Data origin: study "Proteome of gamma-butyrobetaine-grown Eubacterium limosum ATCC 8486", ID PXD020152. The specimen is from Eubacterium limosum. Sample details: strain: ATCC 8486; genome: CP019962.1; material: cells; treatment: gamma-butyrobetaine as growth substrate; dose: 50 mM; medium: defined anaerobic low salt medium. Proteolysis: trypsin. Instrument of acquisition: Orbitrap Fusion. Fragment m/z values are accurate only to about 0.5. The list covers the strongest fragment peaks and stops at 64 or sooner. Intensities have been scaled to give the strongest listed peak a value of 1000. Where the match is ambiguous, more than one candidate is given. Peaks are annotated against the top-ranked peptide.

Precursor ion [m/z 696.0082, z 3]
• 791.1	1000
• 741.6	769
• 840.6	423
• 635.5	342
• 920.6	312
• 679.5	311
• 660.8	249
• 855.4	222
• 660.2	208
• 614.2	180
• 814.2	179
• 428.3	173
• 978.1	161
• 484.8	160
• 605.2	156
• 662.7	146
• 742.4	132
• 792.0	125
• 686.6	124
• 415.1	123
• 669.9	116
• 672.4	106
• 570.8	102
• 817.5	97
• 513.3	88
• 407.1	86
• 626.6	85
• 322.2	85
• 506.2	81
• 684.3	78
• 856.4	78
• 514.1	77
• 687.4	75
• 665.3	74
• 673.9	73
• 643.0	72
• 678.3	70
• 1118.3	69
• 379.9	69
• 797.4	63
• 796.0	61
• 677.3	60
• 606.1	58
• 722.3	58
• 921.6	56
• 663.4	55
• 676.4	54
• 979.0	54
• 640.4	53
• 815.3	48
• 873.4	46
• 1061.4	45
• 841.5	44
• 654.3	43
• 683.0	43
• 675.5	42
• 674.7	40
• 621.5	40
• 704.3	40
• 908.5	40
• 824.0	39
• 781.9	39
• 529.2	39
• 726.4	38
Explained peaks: 322.2 is y2 +FR | 621.5 is y5 +AVE | 855.4 is y7 +PH | 428.3 is y7^2+ | 484.8 is y8^2+ +L | 513.3 is y9^2+ +G | 570.8 is y10^2+ +D | 635.5 is y11^2+ +E | 741.6 is y13^2+ +VI | 791.1 is y14^2+ +V | 840.6 is y15^2+ +V | 920.6 is y16^2+ +C(cam) | 614.2 is y16^3+ | 978.1 is y17^2+ +D | 407.1 is b3 +MDC(cam) | 506.2 is b4 +V | 605.2 is b5 +V | 704.3 is b6 +V | 817.5 is b7 +I | 1061.4 is b9 +ED | 606.1 is b5 M+1 | 856.4 is y7 M+1
Candidates:
1. MDC(cam)VVVIEDGLPHAVEFR, very strong, 99%
Modifications: carbamidomethylation on C3
Molecular formula: C91H144N24O28S2
Calculated mass: 2085.0023 Da
Error: +0.2 ppm
Matched intensity: 57%
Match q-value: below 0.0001
Precursor neutral mass: 2085.003 Da
Residues whose order the peaks leave open: P12-H13, A14-E16, F17-R18